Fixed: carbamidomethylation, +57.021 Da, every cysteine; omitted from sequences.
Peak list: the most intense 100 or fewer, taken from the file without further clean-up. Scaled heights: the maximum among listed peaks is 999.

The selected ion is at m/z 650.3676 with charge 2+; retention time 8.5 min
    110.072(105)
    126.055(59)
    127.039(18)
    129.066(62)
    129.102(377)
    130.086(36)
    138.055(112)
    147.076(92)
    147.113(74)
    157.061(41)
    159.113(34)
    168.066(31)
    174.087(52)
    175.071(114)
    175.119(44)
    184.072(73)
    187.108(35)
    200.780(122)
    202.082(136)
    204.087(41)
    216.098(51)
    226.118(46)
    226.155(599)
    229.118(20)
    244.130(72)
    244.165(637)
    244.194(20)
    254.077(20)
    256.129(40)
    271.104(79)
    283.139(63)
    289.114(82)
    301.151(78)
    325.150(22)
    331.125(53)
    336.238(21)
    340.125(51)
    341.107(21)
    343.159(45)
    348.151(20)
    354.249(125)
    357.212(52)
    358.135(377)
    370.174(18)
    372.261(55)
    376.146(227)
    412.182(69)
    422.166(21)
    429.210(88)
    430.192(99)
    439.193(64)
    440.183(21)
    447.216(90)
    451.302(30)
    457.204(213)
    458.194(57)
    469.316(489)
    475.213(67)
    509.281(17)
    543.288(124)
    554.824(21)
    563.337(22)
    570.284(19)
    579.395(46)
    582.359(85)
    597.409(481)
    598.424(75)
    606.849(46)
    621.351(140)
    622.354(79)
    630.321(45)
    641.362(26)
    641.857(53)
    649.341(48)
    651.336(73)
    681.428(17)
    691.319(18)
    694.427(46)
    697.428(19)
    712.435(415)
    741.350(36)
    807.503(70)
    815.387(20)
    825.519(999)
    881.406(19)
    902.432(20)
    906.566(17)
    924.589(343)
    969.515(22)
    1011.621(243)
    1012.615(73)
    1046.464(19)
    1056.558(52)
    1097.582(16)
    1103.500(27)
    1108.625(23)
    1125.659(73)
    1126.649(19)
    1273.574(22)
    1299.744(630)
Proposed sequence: SSNSVIDKPKPK (0.99)
PTMs: none
Elemental formula: C56H98N16O19
Precursor error: +0.9 ppm
Intensity explained: 69%
Source protein: RNA-binding protein with serine-rich domain 1 (551707, A0A7M7GTW2)
Species: Apis mellifera
Measured neutral mass: 1298.721 Da
Order not shown by the fragments: none
Marked peaks:
mz,ion
147.113,y1
244.165,y2
372.261,y3
469.316,y4
597.409,y5
712.435,y6
825.519,y7
924.589,y8
1011.621,y9
1125.659,y10
563.337,y10 2+
606.849,y11 2+
175.071,b2
289.114,b3
376.146,b4
475.213,b5
129.102,y1-H2O
130.086,y1-NH3
226.155,y2-H2O
354.249,y3-H2O
451.302,y4-H2O
694.427,y6-H2O
807.503,y7-H2O
1108.625,y10-NH3
554.824,y10-NH3 2+
157.061,b2-H2O
271.104,b3-H2O
358.135,b4-H2O
457.204,b5-H2O
570.284,b6-H2O
147.076,a2
348.151,a4
641.362,parent-H2O 2+
641.857,parent-NH3 2+
159.113,int SV-CO
174.087,int SN-CO
184.072,int SN-H2O
187.108,int SV
202.082,int SN
229.118,int ID
244.130,int DK
283.139,int NSV-H2O
301.151,int NSV
357.212,int IDK

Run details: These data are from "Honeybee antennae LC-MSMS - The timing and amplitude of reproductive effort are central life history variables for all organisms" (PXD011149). The sample under study is from Apis mellifera. Proteins were subjected to digestion with trypsin. Acquisition instrument: Q Exactive.